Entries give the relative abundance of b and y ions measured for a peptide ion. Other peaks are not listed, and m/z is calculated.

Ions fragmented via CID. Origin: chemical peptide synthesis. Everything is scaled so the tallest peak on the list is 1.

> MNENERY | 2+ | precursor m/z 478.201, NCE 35
1. 710.310|1.00 <y5>
2. 824.353|0.54 <y6>
3. 581.268|0.49 <y4>
4. 246.091|0.37 <b2>
5. 375.133|0.22 <b3>
6. 387.664|0.21 <b6++>
7. 467.225|0.21 <y3>
8. 338.182|0.20 <y2>
9. 182.081|0.17 <y1>
10. 412.680|0.17 <y6++>
11. 774.320|0.15 <b6>
12. 355.659|0.05 <y5++>
13. 618.219|0.04 <b5>
14. 489.176|0.03 <b4>

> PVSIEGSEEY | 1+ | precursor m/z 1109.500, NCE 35
1. 928.426|1.00 <b9>
2. 799.383|0.38 <b8>
3. 526.287|0.33 <b5>
4. 713.262|0.32 <y6>
5. 913.379|0.20 <y8>
6. 826.346|0.16 <y7>
7. 583.309|0.10 <b6>
8. 670.341|0.08 <b7>
9. 397.245|0.04 <b4>
10. 584.220|0.04 <y5>
11. 527.198|0.02 <y4>
12. 1012.447|0.02 <y9>

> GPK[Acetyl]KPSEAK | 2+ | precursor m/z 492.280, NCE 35
1. 325.187|1.00 <b3>
2. 766.409|0.89 <b7>
3. 531.277|0.84 <y5>
4. 659.372|0.69 <y6>
5. 218.150|0.46 <y2>
6. 837.446|0.28 <b8>
7. 463.769|0.24 <y8++>
8. 415.243|0.16 <y7++>
9. 829.478|0.16 <y7>
10. 453.282|0.13 <b4>
11. 434.225|0.11 <y4>
12. 419.227|0.06 <b8++>
13. 147.113|0.04 <y1>
14. 637.367|0.04 <b6>
15. 155.081|0.03 <b2>
16. 347.193|0.02 <y3>
17. 550.335|0.02 <b5>

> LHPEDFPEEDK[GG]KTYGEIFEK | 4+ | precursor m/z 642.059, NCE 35
1. 772.362|1.00 <y18+++>
2. 609.632|0.12 <y14+++>
3. 739.341|0.10 <b6>
4. 251.150|0.08 <b2>
5. 800.896|0.08 <y12++>
6. 658.655|0.06 <y15+++>
7. 722.372|0.05 <y6>
8. 592.273|0.04 <b5>
9. 615.288|0.04 <b14+++>
10. 740.011|0.04 <y17+++>
11. 865.418|0.04 <y13++>
12. 913.944|0.04 <y14++>
13. 605.257|0.03 <b10++>
14. 818.048|0.03 <y19+++>
15. 418.701|0.02 <b7++>
16. 483.222|0.02 <b8++>
17. 536.308|0.02 <y4>
18. 736.375|0.02 <y11++>
19. 807.041|0.02 <b19+++>
20. 836.394|0.02 <b7>
21. 840.897|0.02 <b13++>
22. 885.435|0.02 <y7>
23. 965.436|0.02 <b8>
24. 423.224|0.01 <y3>
25. 557.793|0.01 <y9++>
26. 560.934|0.01 <b13+++>
27. 577.281|0.01 <y13+++>
28. 665.350|0.01 <y5>
29. 678.862|0.01 <y10++>
30. 715.004|0.01 <b17+++>
31. 726.326|0.01 <b11++>
32. 764.027|0.01 <b18+++>
33. 987.478|0.01 <y15++>
34. 1044.992|0.01 <y16++>

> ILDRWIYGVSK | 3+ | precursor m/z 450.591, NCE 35
1. 562.298|1.00 <y9++>
2. 618.840|0.48 <y10++>
3. 553.298|0.25 <y5>
4. 390.235|0.11 <y4>
5. 227.175|0.09 <b2>
6. 399.237|0.09 <b6++>
7. 277.153|0.06 <y5++>
8. 684.383|0.06 <b5>
9. 797.467|0.04 <b6>
10. 504.785|0.03 <y8++>
11. 333.213|0.02 <y3>
12. 342.695|0.02 <b5++>
13. 480.769|0.02 <b7++>
14. 666.382|0.01 <y6>

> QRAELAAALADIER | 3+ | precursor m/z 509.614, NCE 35
1. 462.767|1.00 <b9++>
2. 498.285|0.69 <b10++>
3. 603.310|0.66 <y5>
4. 532.273|0.46 <y4>
5. 406.225|0.28 <b8++>
6. 555.799|0.25 <b11++>
7. 716.394|0.20 <y6>
8. 676.862|0.15 <b13++>
9. 811.442|0.15 <b8>
10. 370.706|0.14 <b7++>
11. 358.701|0.13 <y6++>
12. 612.341|0.10 <b12++>
13. 417.246|0.09 <y3>
14. 740.405|0.08 <b7>
15. 304.162|0.07 <y2>
16. 394.219|0.07 <y7++>
17. 787.431|0.07 <y7>
18. 586.320|0.06 <y11++>
19. 175.119|0.05 <y1>
20. 429.738|0.05 <y8++>
21. 465.256|0.04 <y9++>
22. 485.247|0.04 <b4>
23. 598.331|0.04 <b5>
24. 335.188|0.03 <b6++>
25. 621.838|0.03 <y12++>
26. 669.368|0.03 <b6>
27. 699.889|0.03 <y13++>

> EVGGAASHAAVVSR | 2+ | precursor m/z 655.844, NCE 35
1. 541.789|1.00 <y12++>
2. 826.453|0.55 <y8>
3. 897.490|0.43 <y9>
4. 739.421|0.37 <y7>
5. 591.323|0.35 <y13++>
6. 602.362|0.34 <y6>
7. 531.325|0.26 <y5>
8. 361.219|0.18 <y3>
9. 1082.570|0.18 <y12>
10. 513.278|0.16 <y11++>
11. 950.469|0.16 <b11>
12. 460.288|0.15 <y4>
13. 780.363|0.11 <b9>
14. 449.249|0.09 <y9++>
15. 1049.537|0.09 <b12>
16. 262.151|0.08 <y2>
17. 851.401|0.08 <b10>
18. 968.527|0.08 <y10>
19. 709.326|0.07 <b8>
20. 484.767|0.06 <y10++>
21. 485.235|0.06 <b6>
22. 568.788|0.04 <b13++>
23. 572.267|0.04 <b7>
24. 370.214|0.03 <y7++>
25. 413.730|0.03 <y8++>
26. 414.198|0.03 <b5>
27. 475.738|0.02 <b11++>
28. 1025.549|0.02 <y11>
29. 229.118|0.01 <b2>
30. 343.161|0.01 <b4>
31. 525.272|0.01 <b12++>
32. 1136.569|0.01 <b13>